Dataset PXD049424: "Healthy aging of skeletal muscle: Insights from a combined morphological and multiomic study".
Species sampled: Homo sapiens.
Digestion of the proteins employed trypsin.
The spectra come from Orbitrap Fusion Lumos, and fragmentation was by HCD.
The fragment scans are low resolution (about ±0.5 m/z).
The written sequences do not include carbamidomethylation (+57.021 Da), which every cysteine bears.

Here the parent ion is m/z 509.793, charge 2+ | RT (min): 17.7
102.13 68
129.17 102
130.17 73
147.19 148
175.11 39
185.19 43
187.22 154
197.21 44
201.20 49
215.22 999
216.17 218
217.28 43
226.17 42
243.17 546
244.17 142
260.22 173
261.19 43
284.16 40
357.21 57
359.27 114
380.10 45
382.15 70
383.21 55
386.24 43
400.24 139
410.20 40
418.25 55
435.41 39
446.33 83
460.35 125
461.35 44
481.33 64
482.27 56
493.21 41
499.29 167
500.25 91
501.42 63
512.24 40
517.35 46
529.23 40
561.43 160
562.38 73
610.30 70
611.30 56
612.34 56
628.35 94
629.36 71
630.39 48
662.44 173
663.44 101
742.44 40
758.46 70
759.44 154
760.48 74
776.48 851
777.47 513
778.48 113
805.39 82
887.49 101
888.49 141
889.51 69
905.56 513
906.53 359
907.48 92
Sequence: IENTTTVLK (confident)
Matched intensity: 65% | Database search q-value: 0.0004 | From protein: Titin (TTN, Q8WZ42) | Protein positions: 5981-5989 | Species: Homo sapiens | Measured neutral mass: 1017.571 Da | Residues whose order the peaks leave open: none
Annotated peaks: 215.22 -> a2; 776.48 -> y7; 243.17 -> b2; 905.56 -> y8; 777.47 -> y7 isotope; 906.53 -> y8 isotope; 260.22 -> y2; 662.44 -> y6; 561.43 -> y5; 759.44 -> b7; 147.19 -> y1; 888.49 -> y8-NH3; 460.35 -> y4; 359.27 -> y3; 129.17 -> y1-H2O; 887.49 -> y8-H2O; 760.48 -> b7 isotope; 562.38 -> y5 isotope; 758.46 -> y7-H2O; 889.51 -> y8-NH3 isotope; 357.21 -> b3; 461.35 -> y4 isotope; 742.44 -> b7-NH3